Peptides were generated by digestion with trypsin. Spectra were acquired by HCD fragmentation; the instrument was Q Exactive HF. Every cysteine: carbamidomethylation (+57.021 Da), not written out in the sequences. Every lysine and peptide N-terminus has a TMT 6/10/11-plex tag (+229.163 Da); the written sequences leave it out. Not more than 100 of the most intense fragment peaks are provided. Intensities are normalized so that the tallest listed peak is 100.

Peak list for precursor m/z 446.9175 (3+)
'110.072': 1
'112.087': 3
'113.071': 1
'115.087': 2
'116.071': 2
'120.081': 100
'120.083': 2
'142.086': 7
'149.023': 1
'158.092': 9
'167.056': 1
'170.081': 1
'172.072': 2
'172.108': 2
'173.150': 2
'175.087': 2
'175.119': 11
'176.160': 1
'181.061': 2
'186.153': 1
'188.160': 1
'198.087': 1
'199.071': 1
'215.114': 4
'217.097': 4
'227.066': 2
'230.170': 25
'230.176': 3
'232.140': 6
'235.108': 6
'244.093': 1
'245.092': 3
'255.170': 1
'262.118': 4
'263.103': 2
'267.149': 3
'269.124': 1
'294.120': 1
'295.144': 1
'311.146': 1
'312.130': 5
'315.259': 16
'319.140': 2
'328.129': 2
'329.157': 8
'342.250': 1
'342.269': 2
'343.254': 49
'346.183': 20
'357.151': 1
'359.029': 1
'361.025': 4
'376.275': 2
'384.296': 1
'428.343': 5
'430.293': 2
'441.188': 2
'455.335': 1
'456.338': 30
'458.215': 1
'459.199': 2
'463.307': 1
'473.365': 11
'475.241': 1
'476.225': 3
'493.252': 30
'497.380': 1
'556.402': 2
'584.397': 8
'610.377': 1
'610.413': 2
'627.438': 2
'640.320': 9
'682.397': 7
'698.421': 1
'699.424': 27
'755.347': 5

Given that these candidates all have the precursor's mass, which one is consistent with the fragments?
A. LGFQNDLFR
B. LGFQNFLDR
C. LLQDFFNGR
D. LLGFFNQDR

The answer is LLQDFFNGR, option C. Tally of matched b and y ions: 2 for A, 2 for B, 10 for C and 3 for D.

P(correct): 99%
Explained peaks: 120.081 imm(F); 343.254 b1; 456.338 b2; 493.252 y4; 699.424 b4; 230.170 whole tag; 346.183 y3; 315.259 a1; 175.119 y1; 640.320 y5; 158.092 y1-NH3; 329.157 y3-NH3; 584.397 b3; 682.397 b4-NH3; 232.140 y2; 235.108 DF-CO internal; 755.347 y6; 428.343 a2; 215.114 y2-NH3; 262.118 FN internal; 476.225 y4-NH3; 112.087 imm(R-NH3); 267.149 FF-CO internal; 556.402 a3; 263.103 DF internal; 172.072 NG internal; 319.140 FNG internal; 244.093 QD internal; 295.144 FF internal; 475.241 y4-H2O